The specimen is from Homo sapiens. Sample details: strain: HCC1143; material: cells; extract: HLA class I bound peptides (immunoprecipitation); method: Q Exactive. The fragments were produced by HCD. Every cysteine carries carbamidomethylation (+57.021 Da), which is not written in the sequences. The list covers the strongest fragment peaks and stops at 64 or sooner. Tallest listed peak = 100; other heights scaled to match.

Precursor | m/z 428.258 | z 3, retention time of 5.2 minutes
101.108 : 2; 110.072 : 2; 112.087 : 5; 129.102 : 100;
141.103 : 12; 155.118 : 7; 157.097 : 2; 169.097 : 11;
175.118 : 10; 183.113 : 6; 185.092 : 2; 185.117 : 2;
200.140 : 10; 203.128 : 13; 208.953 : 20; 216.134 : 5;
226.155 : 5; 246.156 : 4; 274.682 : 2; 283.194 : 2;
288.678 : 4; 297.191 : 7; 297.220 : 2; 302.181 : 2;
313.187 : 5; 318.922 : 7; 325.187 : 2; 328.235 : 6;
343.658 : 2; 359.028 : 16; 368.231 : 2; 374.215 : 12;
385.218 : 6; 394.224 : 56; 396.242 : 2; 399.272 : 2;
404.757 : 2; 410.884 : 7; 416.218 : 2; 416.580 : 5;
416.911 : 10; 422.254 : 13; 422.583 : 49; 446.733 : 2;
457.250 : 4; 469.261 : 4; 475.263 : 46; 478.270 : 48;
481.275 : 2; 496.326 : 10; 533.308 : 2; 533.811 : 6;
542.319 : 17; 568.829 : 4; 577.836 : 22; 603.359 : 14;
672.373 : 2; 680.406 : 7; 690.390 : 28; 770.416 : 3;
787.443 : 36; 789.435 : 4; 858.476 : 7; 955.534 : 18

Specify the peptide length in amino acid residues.
It has 12 residues.

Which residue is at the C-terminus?
Arginine, symbol R.

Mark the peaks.
175.118 y1; 246.156 y2; 374.215 y3; 475.263 y4; 603.359 y5; 302.181 y5++; 690.390 y6; 787.443 y7; 394.224 y7++; 858.476 y8; 955.534 y9; 478.270 y9++; 542.319 y10++; 577.836 y11++; 200.140 b2; 328.235 b3; 496.326 b5; 297.191 b6++; 680.406 b7; 404.757 b8++; 457.250 y4-H2O; 672.373 y6-H2O; 770.416 y7-NH3; 385.218 y7-H2O++; 469.261 y9-H2O++; 533.308 y10-H2O++; 533.811 y10-NH3++; 568.829 y11-H2O++; 183.113 b2-NH3; 288.678 b6-NH3++; 396.242 b8-NH3++; 101.108 a1; 422.254 p-H2O+++; 422.583 p-NH3+++; 141.103 PA-CO internal; 157.097 PS-CO internal; 169.097 PA internal; 185.092 PS internal; 216.134 SK internal; 226.155 KP internal; 313.187 PSK internal; 368.231 AKPA internal; 481.275 PAPSK internal; 112.087 imm. R-NH3

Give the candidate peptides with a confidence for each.
1. KAKPAPSKTQAR, probability 99%